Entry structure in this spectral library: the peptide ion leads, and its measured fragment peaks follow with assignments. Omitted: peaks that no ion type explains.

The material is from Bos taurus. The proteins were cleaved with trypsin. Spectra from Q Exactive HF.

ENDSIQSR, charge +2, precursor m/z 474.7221
(84.045,373) immonium E-H2O
(86.097,674) immonium L/I
(102.055,220) a1
(175.119,630) y1
(226.082,410) b2-H2O
(262.150,408) y2
(372.201,94) y3-H2O
(373.181,134) y3-NH3
(390.209,1000) y3
(428.138,190) b4-H2O
(503.294,554) y4
(590.327,322) y5
(705.347,305) y6
(819.390,110) y7
Assignment confidence: very strong

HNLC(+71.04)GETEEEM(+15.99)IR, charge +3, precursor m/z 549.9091
(175.119,621) y1
(187.072,363) int GE
(231.097,392) int ET
(252.111,385) b2
(288.204,479) y2
(539.238,412) b4
(564.287,692) y4
(629.323,407) y5-CH4SO
(693.321,1000) y5
(725.305,728) b6
(822.359,413) y6
Assignment confidence: very strong

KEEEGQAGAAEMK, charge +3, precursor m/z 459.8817
(101.071,395) immonium Q
(101.107,57) a1
(102.055,146) immonium E
(129.102,665) y1-H2O
(130.086,283) y1-NH3
(147.112,674) y1
(200.103,154) int AGA
(240.132,102) b2-H2O
(258.144,194) b2
(278.152,439) y2
(329.144,68) int GAAE
(339.165,59) y7²⁺
(351.162,118) b6²⁺
(387.187,63) b3
(389.183,168) y3-H2O
(407.197,112) y3
(478.232,527) y4
(516.226,128) b4
(549.267,287) y5
(555.238,116) b5-H2O
(573.253,184) b5
(606.290,1000) y6
(677.324,470) y7
(683.290,82) b6-H2O
(684.282,136) b6-NH3
(701.307,354) b6
(788.350,72) y8-NH3
Assignment confidence: very strong

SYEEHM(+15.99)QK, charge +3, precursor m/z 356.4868
(74.061,27) y1²⁺
(84.045,68) immonium E-H2O
(84.081,250) immonium K-NH3
(101.071,24) immonium Q
(101.107,19) immonium K
(102.055,86) immonium E
(110.072,136) immonium H
(129.102,302) y1-H2O
(130.086,75) y1-NH3
(136.076,611) immonium Y
(147.113,130) y1
(223.108,1000) a2
(248.137,85) y4-CH4SO²⁺
(251.102,52) b2
(257.158,36) y2-H2O
(258.144,42) y2-NH3
(265.118,159) int YE-CO
(275.102,17) int YE-H2O
(275.171,38) y2
(280.137,119) y4²⁺
(293.112,79) int YE
(335.653,100) y5-H2O²⁺
(344.658,21) y5²⁺
(358.208,62) y3-CH4SO
(377.179,49) y6-CH4SO²⁺
(378.139,120) int EEH-H2O
(396.149,32) int EEH
(400.173,377) y6-H2O²⁺
(409.178,82) y6²⁺
(422.206,98) y3
(458.715,92) y7-CH4SO²⁺
(461.177,44) b7²⁺
(490.709,118) y7²⁺
(495.267,51) y4-CH4SO
(559.272,96) y4
(624.305,57) y5-CH4SO
(670.294,27) y5-H2O
(688.303,70) y5
(753.347,32) y6-CH4SO
Assignment confidence: very strong

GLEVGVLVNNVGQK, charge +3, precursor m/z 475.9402
(102.056,99) immonium E
(129.102,288) y1-H2O
(130.086,73) y1-NH3
(143.118,1000) a2
(147.113,229) y1
(157.097,76) int VG
(171.113,450) b2
(185.165,159) int VL-CO
(213.160,67) int VL
(229.093,120) int NN
(256.165,69) int VGV
(258.148,69) y2-NH3
(270.182,107) int GVL
(286.141,78) int EVG
(300.156,181) b3
(327.204,59) int LVN
(328.161,112) int VNN
(332.193,454) y3
(399.223,87) b4
(431.262,202) y4
(456.246,172) b5
(527.318,110) a6
(537.304,69) b6-H2O
(545.305,155) y5
(555.308,253) b6
(642.316,141) y6-NH3
(659.345,759) y6
(668.396,83) b7
(741.392,73) y7-NH3
(758.414,406) y7
(871.501,196) y8
Assignment confidence: very strong

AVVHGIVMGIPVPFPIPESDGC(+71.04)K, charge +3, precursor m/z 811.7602
(169.133,191) int PV-CO
(183.149,220) int IP-CO
(197.128,113) int PV
(211.143,120) int IP
(217.133,444) int PF-CO
(245.128,292) int PF
(294.181,22) int PVP
(342.179,85) int PFP
(378.177,86) y3
(403.670,153) y7²⁺
(407.238,74) b4
(429.163,33) int PESD
(432.739,37) b9²⁺
(441.247,25) int PVPF
(455.265,114) int PFPI
(464.261,75) b5
(489.277,33) b10²⁺
(493.207,26) y4
(508.739,100) y9²⁺
(537.807,77) b11²⁺
(549.347,52) a6
(577.343,185) b6
(580.239,95) y5
(582.269,59) y10²⁺
(630.795,106) y11²⁺
(676.412,137) b7
(709.277,28) y6
(788.316,34) y7-H2O
(806.331,1000) y7
(807.458,70) b8
(864.472,532) b9
(919.420,42) y8
(949.561,139) a10
(977.557,689) b10
(1016.469,742) y9
(1074.619,30) b11
(1163.541,61) y10
(1173.680,225) b12
(1260.590,474) y11
(1417.787,25) b14
(1456.686,29) y13
Assignment confidence: very strong